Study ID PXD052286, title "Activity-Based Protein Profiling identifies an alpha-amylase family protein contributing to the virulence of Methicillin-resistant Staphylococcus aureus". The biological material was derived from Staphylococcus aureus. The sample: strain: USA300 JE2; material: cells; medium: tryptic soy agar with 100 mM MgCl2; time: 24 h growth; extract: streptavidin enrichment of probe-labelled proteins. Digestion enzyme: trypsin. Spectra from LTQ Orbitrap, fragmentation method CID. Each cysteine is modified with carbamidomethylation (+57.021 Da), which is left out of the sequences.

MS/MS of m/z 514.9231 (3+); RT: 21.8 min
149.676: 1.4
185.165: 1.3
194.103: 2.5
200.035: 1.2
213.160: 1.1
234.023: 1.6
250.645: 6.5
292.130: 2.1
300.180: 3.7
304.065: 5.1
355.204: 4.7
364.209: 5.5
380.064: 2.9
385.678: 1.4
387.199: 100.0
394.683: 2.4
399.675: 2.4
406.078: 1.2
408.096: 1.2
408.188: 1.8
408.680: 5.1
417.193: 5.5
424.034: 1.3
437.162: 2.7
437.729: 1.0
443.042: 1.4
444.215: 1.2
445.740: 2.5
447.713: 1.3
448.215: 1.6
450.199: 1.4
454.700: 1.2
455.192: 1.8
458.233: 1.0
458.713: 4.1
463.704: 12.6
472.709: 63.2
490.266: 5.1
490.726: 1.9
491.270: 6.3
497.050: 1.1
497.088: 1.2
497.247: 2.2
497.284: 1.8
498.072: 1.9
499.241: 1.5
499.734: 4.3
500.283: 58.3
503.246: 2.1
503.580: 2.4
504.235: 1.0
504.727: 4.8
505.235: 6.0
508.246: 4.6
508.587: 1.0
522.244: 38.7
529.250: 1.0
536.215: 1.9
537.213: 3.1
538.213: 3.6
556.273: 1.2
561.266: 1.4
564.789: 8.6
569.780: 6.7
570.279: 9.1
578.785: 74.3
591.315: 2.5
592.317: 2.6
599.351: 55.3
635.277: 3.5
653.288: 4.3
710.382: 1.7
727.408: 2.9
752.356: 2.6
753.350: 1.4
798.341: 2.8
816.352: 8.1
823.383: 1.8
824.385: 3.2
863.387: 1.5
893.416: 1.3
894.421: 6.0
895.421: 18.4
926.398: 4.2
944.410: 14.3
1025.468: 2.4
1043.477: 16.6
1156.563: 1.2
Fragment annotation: 387.199 [y3 +PDR]; 194.103 [y3²⁺]; 500.283 [y4 +I]; 250.645 [y4²⁺]; 599.351 [y5 +V]; 300.180 [y5²⁺]; 727.408 [y6 +Q]; 364.209 [y6²⁺]; 445.740 [y7²⁺ +Y]; 653.288 [b6]; 816.352 [b7 +Y]; 408.680 [b7²⁺]; 944.410 [b8 +Q]; 472.709 [b8²⁺]; 1043.477 [b9 +V]; 522.244 [b9²⁺]; 1156.563 [b10 +I]; 578.785 [b10²⁺]; 710.382 [y6-NH3]; 355.204 [y6-H2O²⁺]; 635.277 [b6-H2O]; 798.341 [b7-H2O]; 399.675 [b7-H2O²⁺]; 926.398 [b8-H2O]; 463.704 [b8-H2O²⁺]; 1025.468 [b9-H2O]; 569.780 [b10-H2O²⁺]; 185.165 [internal-VI-CO]; 213.160 [internal-VI]; 292.130 [internal-YQ]; 570.279 [b10-H2O²⁺ M+1]
Putative peptide: ELHGSEYQVIPDR, good
Mods: none; Formula: C67H103N19O23; Monoisotopic mass: 1541.7474 Da; Explained intensity: 77%; Bond coverage: 5 of 12; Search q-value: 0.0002; Taxon: Staphylococcus aureus; Observed mass: 1541.747 Da; Order not shown by the fragments: E1-E6, P11-R13